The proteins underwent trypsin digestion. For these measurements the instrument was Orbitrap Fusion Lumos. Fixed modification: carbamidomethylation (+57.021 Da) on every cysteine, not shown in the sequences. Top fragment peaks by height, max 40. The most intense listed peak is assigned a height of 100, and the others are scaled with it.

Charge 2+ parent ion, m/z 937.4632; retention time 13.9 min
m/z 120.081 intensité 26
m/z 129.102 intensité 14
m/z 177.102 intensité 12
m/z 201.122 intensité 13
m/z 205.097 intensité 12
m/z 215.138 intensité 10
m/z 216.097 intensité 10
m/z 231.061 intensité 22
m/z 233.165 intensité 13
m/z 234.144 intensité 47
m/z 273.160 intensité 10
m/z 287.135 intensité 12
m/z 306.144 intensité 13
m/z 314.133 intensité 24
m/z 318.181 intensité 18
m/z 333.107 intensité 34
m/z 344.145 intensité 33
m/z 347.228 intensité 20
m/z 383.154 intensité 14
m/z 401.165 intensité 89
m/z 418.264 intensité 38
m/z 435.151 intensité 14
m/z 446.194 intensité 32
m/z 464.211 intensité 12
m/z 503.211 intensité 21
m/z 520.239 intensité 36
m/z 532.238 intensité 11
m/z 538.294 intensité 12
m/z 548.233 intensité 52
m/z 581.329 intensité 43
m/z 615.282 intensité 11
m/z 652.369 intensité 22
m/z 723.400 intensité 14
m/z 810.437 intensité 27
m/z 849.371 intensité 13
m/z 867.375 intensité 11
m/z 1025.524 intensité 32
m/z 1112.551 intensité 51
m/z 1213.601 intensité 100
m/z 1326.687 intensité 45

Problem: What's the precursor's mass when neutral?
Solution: (m/z − 1.00728) × 2 = 1872.912 Da.

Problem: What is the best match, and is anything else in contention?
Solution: DDLGFITSSQSAAYAISK
Match probability: 0.99
Other contenders: none

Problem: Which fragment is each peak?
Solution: 1213.601 (y12+), 401.165 (b4+), 548.233 (b5+), 1112.551 (y11+), 234.144 (y2+), 1326.687 (y13+), 581.329 (y5+), 418.264 (y4+), 520.239 (a5+), 344.145 (b3+), 1025.524 (y10+), 810.437 (y8+), 120.081 (F immonium), 652.369 (y6+), 231.061 (b2+), 347.228 (y3+), 318.181 (internal-LGF), 383.154 (b4-H2O+), 723.400 (y7+), 129.102 (y1-H2O+), 201.122 (internal-IS), 306.144 (internal-AAY), 205.097 (internal-GF), 177.102 (internal-GF-CO), 287.135 (internal-QSA), 215.138 (internal-IT), 216.097 (internal-SQ)

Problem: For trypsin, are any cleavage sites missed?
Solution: None.

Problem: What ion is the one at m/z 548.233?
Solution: The ion b5+ gives the peak at m/z 548.233; it corresponds to the first 5 residues (DDLGF), charge 1+.